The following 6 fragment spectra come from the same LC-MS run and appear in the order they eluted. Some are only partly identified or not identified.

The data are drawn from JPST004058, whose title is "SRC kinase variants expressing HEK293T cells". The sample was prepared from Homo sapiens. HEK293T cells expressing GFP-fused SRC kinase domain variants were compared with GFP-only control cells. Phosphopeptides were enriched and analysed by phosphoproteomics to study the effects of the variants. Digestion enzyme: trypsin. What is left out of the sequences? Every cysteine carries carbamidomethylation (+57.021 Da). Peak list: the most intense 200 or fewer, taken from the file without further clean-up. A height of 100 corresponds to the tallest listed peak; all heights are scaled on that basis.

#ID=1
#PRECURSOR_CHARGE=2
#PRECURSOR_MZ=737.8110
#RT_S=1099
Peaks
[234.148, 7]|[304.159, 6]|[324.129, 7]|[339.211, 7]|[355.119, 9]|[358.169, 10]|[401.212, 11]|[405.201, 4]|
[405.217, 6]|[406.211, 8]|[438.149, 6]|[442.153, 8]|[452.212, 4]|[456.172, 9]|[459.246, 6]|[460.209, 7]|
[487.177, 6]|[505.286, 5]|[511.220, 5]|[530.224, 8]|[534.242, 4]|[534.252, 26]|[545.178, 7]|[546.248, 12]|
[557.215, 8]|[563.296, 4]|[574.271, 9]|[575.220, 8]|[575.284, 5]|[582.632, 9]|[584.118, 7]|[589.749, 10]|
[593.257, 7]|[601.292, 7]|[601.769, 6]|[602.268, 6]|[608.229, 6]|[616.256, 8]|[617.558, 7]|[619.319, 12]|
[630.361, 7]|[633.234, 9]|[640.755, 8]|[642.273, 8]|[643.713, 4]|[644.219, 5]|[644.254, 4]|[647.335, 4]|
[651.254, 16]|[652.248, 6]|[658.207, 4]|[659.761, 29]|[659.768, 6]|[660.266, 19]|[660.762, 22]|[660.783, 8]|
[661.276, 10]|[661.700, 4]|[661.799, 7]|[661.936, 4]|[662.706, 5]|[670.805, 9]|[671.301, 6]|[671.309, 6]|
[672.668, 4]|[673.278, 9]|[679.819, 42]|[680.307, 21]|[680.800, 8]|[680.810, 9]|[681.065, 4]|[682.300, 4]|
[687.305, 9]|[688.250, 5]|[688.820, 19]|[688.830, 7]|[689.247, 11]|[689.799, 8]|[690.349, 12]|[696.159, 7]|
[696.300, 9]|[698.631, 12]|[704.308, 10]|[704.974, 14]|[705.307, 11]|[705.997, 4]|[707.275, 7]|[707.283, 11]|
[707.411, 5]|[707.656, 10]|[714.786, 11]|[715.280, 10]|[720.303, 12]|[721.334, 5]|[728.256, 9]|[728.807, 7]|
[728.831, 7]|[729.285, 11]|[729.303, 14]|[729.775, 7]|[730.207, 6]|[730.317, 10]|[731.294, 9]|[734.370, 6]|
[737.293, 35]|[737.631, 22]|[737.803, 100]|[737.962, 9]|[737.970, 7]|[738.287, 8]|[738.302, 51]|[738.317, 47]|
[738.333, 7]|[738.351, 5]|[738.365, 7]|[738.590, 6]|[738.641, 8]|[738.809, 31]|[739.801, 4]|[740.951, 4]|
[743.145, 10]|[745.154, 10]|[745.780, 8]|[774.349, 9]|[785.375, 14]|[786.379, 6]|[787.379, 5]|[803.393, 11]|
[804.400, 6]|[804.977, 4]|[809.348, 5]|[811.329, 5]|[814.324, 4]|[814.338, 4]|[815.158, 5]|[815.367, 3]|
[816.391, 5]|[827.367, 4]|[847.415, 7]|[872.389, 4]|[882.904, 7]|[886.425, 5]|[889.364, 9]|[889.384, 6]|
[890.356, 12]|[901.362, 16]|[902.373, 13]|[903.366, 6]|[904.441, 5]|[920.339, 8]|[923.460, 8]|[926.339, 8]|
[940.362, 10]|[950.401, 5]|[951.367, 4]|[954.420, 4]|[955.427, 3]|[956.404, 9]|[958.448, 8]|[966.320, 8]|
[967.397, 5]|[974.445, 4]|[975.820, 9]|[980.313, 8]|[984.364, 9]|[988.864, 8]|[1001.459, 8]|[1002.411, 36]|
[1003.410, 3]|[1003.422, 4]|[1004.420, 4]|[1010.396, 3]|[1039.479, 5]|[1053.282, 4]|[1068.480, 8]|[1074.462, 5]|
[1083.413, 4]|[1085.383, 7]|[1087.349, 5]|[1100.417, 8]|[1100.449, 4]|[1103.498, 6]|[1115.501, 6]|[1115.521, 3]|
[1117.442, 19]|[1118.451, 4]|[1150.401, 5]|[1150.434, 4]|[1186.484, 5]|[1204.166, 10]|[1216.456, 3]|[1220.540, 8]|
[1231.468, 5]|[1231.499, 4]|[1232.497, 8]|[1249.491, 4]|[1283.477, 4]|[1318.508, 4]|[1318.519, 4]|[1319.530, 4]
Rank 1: GVSNDTSS[Phospho]LETER [60%] or GVSNDTS[Phospho]SLETER [40%]
Localization is not certain.
Peak labels (first sequence): 304.159 = y2, 358.169 = b4, 405.217 = y3, 456.172 = b5-NH3, 534.252 = y4, 557.215 = b6-NH3, 616.256 = y10^2+, 644.254 = b7-NH3, 647.335 = y5, 651.254 = y11-NH3^2+, 659.761 = y11^2+, 660.266 = y11^2+ isotope, 660.762 = y11^2+ 2nd isotope, 688.820 = parent-H3PO4^2+, 728.807 = parent-H2O^2+, 729.285 = parent-NH3^2+, 737.803 = parent^2+, 803.393 = y7-H3PO4, 804.400 = y7-H3PO4 isotope, 814.338 = y6, 901.362 = y7, 902.373 = y7 isotope, 904.441 = y8-H3PO4, 1002.411 = y8, 1003.410 = y8 isotope, 1003.422 = y8 isotope, 1004.420 = y8 2nd isotope, 1100.417 = y9-NH3, 1117.442 = y9, 1118.451 = y9 isotope, 1220.540 = y11-H3PO4, 1231.468 = y10, 1283.477 = b12-NH3, 1318.519 = y11, 1319.530 = y11 isotope

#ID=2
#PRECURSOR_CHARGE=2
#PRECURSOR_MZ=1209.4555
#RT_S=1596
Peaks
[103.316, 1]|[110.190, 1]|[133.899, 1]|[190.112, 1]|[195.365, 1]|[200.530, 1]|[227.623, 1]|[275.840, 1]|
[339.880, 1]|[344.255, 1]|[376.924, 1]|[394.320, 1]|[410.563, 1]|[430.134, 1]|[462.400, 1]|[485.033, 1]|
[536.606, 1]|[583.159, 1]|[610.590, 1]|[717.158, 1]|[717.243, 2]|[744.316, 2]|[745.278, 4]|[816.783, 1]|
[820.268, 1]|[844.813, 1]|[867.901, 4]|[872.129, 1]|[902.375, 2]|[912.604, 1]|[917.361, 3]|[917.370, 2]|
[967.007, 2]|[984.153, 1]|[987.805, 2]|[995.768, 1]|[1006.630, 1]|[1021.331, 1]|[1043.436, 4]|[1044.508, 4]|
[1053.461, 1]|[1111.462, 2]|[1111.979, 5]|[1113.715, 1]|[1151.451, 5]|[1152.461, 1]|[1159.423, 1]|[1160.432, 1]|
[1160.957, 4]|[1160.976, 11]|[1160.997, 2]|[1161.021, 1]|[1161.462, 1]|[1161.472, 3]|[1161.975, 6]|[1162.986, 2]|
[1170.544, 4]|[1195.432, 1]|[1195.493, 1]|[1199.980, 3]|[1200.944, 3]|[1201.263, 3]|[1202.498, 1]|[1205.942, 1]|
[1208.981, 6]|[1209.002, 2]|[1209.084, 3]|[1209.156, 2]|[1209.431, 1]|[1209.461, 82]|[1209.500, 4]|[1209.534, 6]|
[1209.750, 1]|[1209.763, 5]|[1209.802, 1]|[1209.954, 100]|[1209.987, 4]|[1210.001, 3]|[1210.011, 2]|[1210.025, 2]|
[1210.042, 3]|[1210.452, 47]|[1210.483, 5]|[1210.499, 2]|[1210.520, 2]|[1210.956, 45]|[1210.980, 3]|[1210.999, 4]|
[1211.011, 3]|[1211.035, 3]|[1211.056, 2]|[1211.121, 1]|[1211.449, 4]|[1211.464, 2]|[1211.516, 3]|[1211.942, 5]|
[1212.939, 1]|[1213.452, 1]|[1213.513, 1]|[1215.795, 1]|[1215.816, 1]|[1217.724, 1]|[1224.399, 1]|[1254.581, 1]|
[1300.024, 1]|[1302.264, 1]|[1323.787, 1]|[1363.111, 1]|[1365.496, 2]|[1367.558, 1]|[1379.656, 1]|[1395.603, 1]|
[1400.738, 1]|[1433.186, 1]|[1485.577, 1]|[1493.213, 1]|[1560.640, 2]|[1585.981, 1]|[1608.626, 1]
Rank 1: RDDIEDGDSMISS[Phospho]ATS[Phospho]DTGSAK [10%] or RDDIEDGDSMISS[Phospho]ATSDTGS[Phospho]AK [10%] or RDDIEDGDSMIS[Phospho]SATS[Phospho]DTGSAK [10%] or RDDIEDGDSMIS[Phospho]SATSDTGS[Phospho]AK [5%]
Localization is not certain.
Peak labels (first sequence): 744.316 = b6, 745.278 = y7, 917.361 = y9, 1200.944 = parent-NH3^2+, 1209.461 = parent^2+

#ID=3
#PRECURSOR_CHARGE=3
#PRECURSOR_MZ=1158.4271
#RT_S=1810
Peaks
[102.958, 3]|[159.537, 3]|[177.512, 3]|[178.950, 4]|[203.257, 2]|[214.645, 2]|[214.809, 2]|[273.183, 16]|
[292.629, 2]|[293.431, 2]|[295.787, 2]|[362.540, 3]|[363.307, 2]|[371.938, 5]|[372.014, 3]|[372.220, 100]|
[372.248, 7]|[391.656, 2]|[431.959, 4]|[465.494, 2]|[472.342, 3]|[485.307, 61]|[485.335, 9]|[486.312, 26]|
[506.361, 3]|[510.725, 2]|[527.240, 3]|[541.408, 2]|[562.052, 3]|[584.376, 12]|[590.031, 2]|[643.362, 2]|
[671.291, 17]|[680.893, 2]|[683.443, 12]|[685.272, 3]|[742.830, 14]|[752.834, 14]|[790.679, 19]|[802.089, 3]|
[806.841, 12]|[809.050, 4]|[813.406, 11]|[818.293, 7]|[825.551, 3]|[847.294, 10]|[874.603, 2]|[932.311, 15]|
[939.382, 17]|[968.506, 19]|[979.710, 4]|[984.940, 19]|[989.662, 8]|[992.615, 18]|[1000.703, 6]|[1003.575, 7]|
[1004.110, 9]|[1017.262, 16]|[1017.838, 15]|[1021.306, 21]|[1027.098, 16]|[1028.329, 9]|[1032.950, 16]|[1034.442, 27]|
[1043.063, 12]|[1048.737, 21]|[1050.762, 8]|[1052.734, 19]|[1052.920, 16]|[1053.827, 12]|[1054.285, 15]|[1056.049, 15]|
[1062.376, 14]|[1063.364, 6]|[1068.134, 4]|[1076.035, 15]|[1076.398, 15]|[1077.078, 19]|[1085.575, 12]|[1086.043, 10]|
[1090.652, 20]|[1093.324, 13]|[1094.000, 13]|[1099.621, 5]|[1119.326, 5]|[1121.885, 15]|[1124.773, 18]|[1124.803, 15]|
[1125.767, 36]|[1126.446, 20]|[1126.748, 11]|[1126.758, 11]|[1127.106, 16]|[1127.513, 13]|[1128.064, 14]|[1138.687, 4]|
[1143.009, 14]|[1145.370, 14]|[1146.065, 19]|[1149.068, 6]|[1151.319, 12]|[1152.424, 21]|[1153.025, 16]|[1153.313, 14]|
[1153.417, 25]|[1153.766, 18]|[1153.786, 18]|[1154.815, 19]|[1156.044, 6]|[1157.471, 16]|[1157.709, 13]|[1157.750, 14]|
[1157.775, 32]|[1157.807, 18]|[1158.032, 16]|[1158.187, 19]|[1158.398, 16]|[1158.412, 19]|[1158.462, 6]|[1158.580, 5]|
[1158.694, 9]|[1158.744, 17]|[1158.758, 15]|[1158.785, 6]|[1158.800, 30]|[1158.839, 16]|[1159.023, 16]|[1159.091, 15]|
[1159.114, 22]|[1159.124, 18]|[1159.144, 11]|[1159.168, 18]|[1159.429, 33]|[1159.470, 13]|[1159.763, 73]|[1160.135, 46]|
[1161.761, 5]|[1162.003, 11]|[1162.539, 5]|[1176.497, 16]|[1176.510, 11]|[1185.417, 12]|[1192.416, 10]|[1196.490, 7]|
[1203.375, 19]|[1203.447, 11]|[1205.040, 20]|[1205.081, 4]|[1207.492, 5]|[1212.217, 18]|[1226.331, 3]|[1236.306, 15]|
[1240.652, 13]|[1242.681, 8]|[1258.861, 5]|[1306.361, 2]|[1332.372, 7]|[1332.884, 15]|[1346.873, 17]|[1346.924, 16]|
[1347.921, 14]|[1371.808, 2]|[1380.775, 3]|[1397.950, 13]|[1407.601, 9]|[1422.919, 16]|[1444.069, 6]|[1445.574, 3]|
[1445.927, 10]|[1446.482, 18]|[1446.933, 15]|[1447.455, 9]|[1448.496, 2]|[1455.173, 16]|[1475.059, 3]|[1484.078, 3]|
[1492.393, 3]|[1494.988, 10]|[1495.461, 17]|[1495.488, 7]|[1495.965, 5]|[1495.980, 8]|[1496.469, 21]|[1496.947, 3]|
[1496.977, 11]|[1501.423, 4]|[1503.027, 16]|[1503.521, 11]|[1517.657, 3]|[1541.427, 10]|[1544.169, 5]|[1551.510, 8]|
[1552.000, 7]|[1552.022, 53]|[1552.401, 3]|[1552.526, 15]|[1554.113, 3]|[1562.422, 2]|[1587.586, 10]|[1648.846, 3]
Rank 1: EVEEDSEDEEMS[Phospho]EDEEDDS[Phospho]SGEEVVIPQK [55%] or EVEEDSEDEEMSEDEEDDS[Phospho]S[Phospho]GEEVVIPQK [15%] or EVEEDS[Phospho]EDEEMSEDEEDDS[Phospho]SGEEVVIPQK [5%] or EVEEDS[Phospho]EDEEMS[Phospho]EDEEDDSSGEEVVIPQK [5%]
Localization is not certain.
Peak labels (first sequence): 372.220 = y3, 485.307 = y4, 486.312 = y4 isotope, 584.376 = y5, 683.443 = y6, 818.293 = b7, 1062.376 = b9, 1076.398 = y18^2+, 1085.575 = y10, 1125.767 = parent-H3PO4^3+, 1152.424 = parent-H2O^3+, 1158.412 = parent^3+

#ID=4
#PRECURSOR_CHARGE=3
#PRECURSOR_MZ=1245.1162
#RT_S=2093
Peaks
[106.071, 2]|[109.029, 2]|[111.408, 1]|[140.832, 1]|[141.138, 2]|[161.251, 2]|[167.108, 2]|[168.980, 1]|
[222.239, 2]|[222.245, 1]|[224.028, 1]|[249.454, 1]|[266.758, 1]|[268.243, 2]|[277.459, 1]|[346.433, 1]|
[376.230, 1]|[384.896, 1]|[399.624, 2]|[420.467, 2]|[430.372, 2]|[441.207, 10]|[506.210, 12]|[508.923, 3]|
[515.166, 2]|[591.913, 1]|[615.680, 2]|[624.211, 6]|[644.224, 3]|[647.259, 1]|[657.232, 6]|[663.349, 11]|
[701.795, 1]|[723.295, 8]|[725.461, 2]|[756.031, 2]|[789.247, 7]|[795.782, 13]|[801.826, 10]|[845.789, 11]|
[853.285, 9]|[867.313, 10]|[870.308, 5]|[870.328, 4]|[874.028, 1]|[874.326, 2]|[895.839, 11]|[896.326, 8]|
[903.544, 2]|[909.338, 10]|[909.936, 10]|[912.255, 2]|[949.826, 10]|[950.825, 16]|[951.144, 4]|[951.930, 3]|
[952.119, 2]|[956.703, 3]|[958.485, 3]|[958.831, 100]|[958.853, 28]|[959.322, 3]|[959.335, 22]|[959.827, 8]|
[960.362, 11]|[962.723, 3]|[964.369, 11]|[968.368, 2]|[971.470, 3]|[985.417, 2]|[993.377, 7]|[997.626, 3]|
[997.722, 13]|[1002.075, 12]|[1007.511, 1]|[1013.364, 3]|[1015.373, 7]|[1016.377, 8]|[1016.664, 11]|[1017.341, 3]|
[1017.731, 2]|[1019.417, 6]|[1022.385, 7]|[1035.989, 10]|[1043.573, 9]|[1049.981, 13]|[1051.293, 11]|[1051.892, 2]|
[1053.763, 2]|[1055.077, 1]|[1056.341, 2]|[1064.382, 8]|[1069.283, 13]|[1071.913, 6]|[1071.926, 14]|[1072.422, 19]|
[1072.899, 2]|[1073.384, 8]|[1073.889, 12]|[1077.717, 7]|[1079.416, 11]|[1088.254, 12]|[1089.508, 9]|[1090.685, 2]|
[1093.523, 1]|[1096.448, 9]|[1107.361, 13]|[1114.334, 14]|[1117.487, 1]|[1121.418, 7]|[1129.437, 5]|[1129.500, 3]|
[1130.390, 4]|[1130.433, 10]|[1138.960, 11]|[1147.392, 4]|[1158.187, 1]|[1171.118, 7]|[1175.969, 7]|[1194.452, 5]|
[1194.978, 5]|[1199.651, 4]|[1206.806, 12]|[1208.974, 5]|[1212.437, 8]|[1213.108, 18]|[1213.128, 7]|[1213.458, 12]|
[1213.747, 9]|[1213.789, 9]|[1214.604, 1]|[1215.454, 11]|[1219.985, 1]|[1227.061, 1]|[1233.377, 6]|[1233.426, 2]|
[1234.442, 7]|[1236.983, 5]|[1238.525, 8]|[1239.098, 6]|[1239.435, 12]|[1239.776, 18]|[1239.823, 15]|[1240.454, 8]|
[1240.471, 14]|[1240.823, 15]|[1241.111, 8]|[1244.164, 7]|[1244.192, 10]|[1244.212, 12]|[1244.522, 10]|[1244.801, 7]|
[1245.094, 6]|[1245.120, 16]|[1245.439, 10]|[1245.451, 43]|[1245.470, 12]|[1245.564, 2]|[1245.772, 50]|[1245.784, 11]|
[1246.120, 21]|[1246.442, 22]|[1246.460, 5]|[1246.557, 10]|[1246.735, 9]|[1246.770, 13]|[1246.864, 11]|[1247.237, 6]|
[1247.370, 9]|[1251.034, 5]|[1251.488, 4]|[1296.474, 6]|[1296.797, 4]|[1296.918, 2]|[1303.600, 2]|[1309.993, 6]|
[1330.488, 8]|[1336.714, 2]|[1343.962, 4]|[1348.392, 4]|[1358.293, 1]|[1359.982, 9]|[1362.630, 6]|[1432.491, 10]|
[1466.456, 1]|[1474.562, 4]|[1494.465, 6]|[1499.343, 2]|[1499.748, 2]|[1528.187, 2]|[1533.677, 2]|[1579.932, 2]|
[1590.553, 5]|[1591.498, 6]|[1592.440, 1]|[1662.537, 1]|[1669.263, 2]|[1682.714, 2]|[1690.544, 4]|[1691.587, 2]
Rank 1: FSEMM[Oxidation]NNM[Oxidation]GGDEDVDLPEVDGADDDS[Phospho]QDSDDEK [45%] or FSEM[Oxidation]MNNM[Oxidation]GGDEDVDLPEVDGADDDS[Phospho]QDSDDEK [35%] or FSEM[Oxidation]MNNM[Oxidation]GGDEDVDLPEVDGADDDSQDS[Phospho]DDEK [10%]
Localization is not certain.
Peak labels (first sequence): 506.210 = y4, 624.211 = b5-H2O, 845.789 = y15^2+, 853.285 = b7-NH3, 870.308 = b7, 949.826 = y17-H2O^2+, 958.831 = y17^2+, 959.335 = y17^2+ isotope, 1015.373 = y18^2+, 1017.341 = b8, 1056.341 = b9-H2O, 1064.382 = y19-NH3^2+, 1072.899 = y19^2+, 1212.437 = parent-H3PO4^3+, 1233.377 = y10, 1239.098 = parent-H2O^3+, 1239.435 = parent-H2O^3+ isotope, 1239.776 = parent-H2O^3+ 2nd isotope, 1309.993 = y25-H3PO4^2+, 1330.488 = y24^2+, 1348.392 = y11, 1432.491 = y26^2+, 1591.498 = y14, 1690.544 = y15

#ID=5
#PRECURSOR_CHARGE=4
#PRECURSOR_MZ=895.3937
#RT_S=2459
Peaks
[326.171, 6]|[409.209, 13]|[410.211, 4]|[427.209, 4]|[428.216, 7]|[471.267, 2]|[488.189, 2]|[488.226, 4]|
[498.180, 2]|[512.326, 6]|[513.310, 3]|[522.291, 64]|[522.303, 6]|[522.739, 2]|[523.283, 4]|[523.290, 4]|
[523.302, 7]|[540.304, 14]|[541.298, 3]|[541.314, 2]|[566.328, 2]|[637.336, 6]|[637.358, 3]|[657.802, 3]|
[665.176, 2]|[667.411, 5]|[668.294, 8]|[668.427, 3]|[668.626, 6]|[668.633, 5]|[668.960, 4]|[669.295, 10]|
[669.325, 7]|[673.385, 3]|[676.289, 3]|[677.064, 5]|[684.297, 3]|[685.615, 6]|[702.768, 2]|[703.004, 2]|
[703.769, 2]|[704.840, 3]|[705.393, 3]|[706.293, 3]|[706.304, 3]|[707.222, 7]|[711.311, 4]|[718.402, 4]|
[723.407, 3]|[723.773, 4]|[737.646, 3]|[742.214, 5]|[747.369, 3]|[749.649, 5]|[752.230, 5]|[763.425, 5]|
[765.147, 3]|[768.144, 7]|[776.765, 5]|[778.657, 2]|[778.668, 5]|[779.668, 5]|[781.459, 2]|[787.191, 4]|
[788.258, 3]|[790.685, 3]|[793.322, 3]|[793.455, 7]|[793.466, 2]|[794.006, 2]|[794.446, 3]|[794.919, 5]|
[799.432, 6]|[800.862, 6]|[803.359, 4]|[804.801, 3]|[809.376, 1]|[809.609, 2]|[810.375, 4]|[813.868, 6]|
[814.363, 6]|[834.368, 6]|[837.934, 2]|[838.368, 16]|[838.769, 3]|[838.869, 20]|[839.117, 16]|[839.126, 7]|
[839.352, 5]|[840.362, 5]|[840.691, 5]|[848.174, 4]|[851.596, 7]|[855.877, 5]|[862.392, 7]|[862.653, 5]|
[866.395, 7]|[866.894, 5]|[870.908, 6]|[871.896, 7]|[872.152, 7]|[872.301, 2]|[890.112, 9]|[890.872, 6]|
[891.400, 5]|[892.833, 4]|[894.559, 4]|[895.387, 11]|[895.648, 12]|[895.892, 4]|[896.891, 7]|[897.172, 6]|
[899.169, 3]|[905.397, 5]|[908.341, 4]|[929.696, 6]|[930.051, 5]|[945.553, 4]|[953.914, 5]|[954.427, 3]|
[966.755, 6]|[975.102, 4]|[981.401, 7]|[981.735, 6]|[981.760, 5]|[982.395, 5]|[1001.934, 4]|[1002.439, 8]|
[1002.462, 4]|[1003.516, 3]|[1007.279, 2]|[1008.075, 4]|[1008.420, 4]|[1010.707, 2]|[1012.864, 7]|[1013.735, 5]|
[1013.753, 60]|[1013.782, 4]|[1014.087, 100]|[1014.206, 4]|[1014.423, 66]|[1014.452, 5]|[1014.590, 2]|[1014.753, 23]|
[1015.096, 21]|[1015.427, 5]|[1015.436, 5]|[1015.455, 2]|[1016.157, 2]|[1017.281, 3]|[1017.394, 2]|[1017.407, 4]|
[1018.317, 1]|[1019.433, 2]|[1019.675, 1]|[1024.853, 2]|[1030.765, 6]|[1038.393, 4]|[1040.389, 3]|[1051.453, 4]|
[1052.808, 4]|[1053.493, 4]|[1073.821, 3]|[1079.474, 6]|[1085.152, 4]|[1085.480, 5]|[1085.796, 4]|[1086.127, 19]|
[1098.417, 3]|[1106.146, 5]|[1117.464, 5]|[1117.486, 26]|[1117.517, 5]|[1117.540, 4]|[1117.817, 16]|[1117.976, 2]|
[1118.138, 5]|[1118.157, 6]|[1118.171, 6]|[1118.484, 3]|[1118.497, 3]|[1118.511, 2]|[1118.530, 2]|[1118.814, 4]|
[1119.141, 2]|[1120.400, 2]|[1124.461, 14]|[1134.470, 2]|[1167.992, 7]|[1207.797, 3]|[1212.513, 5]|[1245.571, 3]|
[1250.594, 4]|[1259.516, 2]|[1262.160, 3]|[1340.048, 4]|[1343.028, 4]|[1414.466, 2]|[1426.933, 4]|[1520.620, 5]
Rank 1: DLPTIPGVTS[Phospho]PSSDEPPMEASQSHLRNS[Phospho]PEDK [40%] or DLPTIPGVTSPS[Phospho]SDEPPMEASQSHLRNS[Phospho]PEDK [10%] or DLPTIPGVTS[Phospho]PSSDEPPMEAS[Phospho]QSHLRNSPEDK [10%] or DLPTIPGVTS[Phospho]PSSDEPPMEASQS[Phospho]HLRNSPEDK [10%]
Localization is not certain.
Peak labels (first sequence): 326.171 = b3, 409.209 = b4-H2O, 410.211 = b4-H2O isotope, 488.226 = y4, 522.291 = b5-H2O, 540.304 = b5, 637.358 = b6, 668.294 = y17^3+, 668.626 = y17^3+ isotope, 668.633 = y17^3+ isotope, 668.960 = y17^3+ 2nd isotope, 711.311 = y18^3+, 749.649 = y19^3+, 778.668 = y20^3+, 793.455 = b8, 838.368 = y30^4+, 839.352 = y14^2+, 870.908 = parent-H3PO4^4+, 890.872 = parent-H2O^4+, 895.387 = parent^4+, 908.341 = y7-NH3, 981.401 = y26^3+, 981.735 = y26^3+ isotope, 1001.934 = y17^2+, 1002.439 = y17^2+ isotope, 1013.753 = y27^3+, 1014.087 = y27^3+ isotope, 1014.423 = y27^3+ 2nd isotope, 1014.753 = y27^3+ 3rd isotope, 1051.453 = y28^3+, 1085.152 = y29^3+, 1085.480 = y29^3+ isotope, 1117.486 = y30^3+, 1117.817 = y30^3+ isotope, 1118.157 = y30^3+ 2nd isotope, 1118.484 = y30^3+ 3rd isotope, 1118.497 = y30^3+ 3rd isotope, 1245.571 = b12, 1259.516 = y22^2+, 1343.028 = y23^2+

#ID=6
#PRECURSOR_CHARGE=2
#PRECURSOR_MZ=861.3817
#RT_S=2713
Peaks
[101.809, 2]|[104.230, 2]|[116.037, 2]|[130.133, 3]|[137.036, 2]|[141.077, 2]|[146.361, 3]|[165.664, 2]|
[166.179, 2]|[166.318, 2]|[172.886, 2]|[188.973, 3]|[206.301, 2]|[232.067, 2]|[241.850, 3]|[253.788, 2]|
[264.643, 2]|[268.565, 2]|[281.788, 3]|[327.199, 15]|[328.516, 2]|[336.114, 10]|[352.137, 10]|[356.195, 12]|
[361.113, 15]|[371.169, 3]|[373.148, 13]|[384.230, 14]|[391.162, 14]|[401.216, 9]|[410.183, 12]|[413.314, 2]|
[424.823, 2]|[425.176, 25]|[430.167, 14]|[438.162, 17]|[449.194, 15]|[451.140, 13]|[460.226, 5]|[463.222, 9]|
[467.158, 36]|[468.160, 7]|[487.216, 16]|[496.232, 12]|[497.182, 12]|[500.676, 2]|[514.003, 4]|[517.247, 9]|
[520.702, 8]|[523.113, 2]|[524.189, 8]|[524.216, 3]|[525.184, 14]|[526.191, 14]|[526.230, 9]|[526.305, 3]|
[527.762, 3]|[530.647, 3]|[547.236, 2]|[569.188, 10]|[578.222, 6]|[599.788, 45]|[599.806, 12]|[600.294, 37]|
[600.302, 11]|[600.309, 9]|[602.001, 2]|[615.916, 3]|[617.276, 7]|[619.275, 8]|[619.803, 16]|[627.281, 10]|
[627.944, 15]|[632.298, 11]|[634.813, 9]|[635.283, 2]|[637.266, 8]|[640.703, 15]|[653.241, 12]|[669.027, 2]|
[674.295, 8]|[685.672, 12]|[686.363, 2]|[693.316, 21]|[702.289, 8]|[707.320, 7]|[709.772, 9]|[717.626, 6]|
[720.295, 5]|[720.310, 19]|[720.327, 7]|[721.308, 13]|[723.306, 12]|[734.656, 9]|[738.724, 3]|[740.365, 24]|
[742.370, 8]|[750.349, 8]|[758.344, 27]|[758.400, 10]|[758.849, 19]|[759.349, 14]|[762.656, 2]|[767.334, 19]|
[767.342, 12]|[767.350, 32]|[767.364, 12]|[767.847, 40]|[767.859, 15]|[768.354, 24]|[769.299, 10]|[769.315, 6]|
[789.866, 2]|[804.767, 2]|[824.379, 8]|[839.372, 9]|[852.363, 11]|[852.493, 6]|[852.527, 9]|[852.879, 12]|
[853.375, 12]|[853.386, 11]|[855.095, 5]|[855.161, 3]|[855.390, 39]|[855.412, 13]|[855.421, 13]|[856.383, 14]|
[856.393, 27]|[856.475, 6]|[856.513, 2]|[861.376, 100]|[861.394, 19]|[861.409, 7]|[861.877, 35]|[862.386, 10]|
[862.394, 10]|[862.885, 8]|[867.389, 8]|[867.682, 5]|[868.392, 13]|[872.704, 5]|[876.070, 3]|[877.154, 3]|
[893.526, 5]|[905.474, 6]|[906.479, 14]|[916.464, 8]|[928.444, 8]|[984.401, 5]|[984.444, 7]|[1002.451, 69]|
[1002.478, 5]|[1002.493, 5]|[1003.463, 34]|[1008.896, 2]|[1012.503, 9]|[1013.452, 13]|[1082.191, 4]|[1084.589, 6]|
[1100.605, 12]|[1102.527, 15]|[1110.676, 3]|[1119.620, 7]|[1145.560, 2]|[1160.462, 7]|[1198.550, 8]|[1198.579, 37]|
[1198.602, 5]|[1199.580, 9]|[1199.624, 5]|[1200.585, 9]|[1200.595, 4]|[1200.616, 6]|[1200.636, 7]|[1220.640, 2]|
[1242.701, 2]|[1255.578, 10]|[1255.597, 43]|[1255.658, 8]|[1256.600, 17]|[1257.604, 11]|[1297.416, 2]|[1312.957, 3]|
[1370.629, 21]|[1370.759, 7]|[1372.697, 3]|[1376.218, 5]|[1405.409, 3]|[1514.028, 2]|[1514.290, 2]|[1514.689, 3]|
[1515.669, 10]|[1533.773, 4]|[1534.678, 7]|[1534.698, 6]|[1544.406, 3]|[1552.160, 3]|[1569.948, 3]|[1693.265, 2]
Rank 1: GMYDGPVFDLTTT[Phospho]PK [85%] or GMYDGPVFDLTT[Phospho]TPK [10%]
Localization is not certain.
Peak labels (first sequence): 327.199 = y3-H3PO4, 352.137 = b3, 425.176 = y3, 467.158 = b4, 468.160 = b4 isotope, 524.189 = b5, 526.230 = y4, 599.788 = y10^2+, 600.294 = y10^2+ isotope, 619.803 = y11-NH3^2+, 627.281 = y5, 702.289 = b7-H2O, 720.310 = b7, 721.308 = b7 isotope, 740.365 = y6, 758.344 = y13-H2O^2+, 758.849 = y13-H2O^2+ isotope, 759.349 = y13-H2O^2+ 2nd isotope, 767.350 = y13^2+, 767.847 = y13^2+ isotope, 767.859 = y13^2+ isotope, 768.354 = y13^2+ 2nd isotope, 852.363 = parent-H2O^2+, 852.879 = parent-NH3^2+, 853.375 = parent-NH3^2+ isotope, 853.386 = parent-NH3^2+ isotope, 855.390 = y7, 861.376 = parent^2+, 861.877 = parent^2+ isotope, 862.386 = parent^2+ 2nd isotope, 862.885 = parent^2+ 3rd isotope, 867.389 = b8, 984.444 = y8-H2O, 1002.451 = y8, 1003.463 = y8 isotope, 1100.605 = y10-H3PO4, 1198.579 = y10, 1199.580 = y10 isotope, 1200.585 = y10 2nd isotope, 1255.597 = y11, 1256.600 = y11 isotope, 1257.604 = y11 2nd isotope, 1370.629 = y12, 1515.669 = y13-H2O